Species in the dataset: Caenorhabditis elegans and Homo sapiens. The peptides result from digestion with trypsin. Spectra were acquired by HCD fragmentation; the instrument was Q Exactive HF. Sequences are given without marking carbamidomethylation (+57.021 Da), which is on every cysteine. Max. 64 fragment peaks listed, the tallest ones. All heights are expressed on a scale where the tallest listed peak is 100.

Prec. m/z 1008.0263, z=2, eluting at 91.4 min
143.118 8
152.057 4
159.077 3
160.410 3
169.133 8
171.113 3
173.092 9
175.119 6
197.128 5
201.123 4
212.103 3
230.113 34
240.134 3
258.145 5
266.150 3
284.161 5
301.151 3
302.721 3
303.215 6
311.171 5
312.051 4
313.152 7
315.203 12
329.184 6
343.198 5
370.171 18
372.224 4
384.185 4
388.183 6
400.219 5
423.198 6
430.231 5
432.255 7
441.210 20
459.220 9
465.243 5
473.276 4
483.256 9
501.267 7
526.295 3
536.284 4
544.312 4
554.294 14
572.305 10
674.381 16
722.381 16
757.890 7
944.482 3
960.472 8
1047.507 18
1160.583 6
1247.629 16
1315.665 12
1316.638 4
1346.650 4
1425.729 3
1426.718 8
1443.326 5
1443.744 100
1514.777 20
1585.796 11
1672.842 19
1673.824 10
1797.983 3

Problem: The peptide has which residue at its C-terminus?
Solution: Lysine, i.e. K.

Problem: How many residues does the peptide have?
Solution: The peptide is 20 residues long.

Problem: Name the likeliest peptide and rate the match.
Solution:
1. TAGISAAPVSISGNDLEERK [0.99]

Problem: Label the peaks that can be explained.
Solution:
303.215,y2+
432.255,y3+
674.381,y5+
960.472,y8+
1047.507,y9+
1160.583,y10+
1247.629,y11+
1443.744,y13+
722.381,y13++
1514.777,y14+
757.890,y14++
1585.796,y15+
1672.842,y16+
173.092,b2+
230.113,b3+
343.198,b4+
430.231,b5+
501.267,b6+
572.305,b7+
1425.729,y13-H2O+
1426.718,y13-NH3+
212.103,b3-H2O+
483.256,b6-H2O+
554.294,b7-H2O+
315.203,a4+
544.312,a7+
143.118,internal-GI-CO
159.077,internal-SA
169.133,internal-PV-CO
171.113,internal-GI
197.128,internal-PV
201.123,internal-IS
240.134,internal-AAP
258.145,internal-GIS
266.150,internal-PVS-H2O
284.161,internal-PVS
329.184,internal-AGIS

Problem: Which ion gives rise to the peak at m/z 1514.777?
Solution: m/z: 1514.777 | Ion: y14+ | Description: the last 14 residues (APVSISGNDLEERK), charge 1+

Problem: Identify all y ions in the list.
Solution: y2, y3, y5, y8, y9, y10, y11, y13, y14, y15 and y16.

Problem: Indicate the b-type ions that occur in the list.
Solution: b2, b3, b4, b5, b6 and b7.

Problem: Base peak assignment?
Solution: Peak at m/z 1443.744, assigned y13+: the last 13 residues (PVSISGNDLEERK), charge 1+.